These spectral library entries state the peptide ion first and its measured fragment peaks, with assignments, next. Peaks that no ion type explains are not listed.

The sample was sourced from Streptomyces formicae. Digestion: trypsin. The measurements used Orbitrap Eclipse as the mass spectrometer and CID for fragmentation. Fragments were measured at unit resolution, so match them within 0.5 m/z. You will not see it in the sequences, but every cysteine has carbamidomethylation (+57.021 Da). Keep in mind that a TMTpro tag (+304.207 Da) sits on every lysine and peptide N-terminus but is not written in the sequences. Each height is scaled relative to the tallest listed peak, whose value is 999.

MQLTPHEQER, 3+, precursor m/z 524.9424
349.65 60 y5^2
398.17 470 y6^2
432.20 43 y3
436.17 54 b1
506.82 84 b6^2
519.09 999 prec-H2O^3
561.30 95 y4
564.34 196 b2
677.41 192 b3
678.35 45 b3 isotope
698.30 81 y5
699.76 88 b9^2
778.50 241 b4
779.39 45 b4 isotope
795.39 427 y6
796.35 127 y6 isotope
896.45 41 y7
Probability correct: 99%

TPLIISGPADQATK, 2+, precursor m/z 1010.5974
406.28 959 b1
407.23 159 b1 isotope
451.27 274 y1
616.41 392 b3
729.52 919 b4
730.48 403 b4 isotope
734.44 178 y4-NH3
751.45 545 y4
752.31 155 y4 isotope
808.41 265 y13^2
842.55 685 b5
929.60 240 b6
1034.56 309 y7
1091.58 453 y8
1178.67 999 y9
1269.80 197 b10
1291.70 706 y10
1404.74 168 y11
1614.90 261 y13
Probability correct: 99%